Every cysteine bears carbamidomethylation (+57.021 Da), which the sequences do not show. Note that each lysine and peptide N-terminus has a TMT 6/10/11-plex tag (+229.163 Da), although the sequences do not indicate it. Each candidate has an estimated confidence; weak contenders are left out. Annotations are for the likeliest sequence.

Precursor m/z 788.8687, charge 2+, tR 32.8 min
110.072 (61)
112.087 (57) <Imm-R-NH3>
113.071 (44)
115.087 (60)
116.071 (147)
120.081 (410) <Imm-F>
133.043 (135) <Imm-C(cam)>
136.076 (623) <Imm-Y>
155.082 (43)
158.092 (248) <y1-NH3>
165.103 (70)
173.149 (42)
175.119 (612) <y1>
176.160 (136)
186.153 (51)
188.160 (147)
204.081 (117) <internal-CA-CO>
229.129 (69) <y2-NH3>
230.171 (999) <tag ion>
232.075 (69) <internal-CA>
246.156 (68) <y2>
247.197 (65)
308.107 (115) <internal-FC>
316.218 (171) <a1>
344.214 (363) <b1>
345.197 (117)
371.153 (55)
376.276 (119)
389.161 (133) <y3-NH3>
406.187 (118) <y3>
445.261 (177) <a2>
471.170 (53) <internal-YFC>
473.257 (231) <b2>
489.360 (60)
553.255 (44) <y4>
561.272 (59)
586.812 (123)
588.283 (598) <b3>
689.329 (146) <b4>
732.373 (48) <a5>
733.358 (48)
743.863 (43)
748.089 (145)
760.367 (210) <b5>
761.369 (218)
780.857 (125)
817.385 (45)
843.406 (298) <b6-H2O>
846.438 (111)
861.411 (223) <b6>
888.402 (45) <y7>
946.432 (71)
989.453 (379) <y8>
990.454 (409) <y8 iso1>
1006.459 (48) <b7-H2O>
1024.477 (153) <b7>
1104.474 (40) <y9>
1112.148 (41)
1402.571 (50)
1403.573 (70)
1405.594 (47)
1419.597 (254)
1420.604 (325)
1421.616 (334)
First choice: NEDTATYFCAR, 0.99
Modified residues: only the fixed ones
Formula: C64[13C]4H102N17[15N]O23S
Calculated monoisotopic mass: 1575.7190 Da
Share of listed intensity explained: 69%
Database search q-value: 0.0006
Observed mass: 1575.723 Da
Order not shown by the fragments: none

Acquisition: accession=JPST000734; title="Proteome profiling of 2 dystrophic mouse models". The biological material was derived from Mus musculus. Sample conditions: strain: C57BL/6 background; material: tibialis anterior muscle; health: mixed: healthy and Duchenne muscular dystrophy models; time: 80 weeks of age; multiplexed genotypes: wild type, mdx, mdx52 (3 mice each); fraction: IEF fraction 32. For digestion, trypsin was used. Which instrument and fragmentation? Q Exactive and HCD.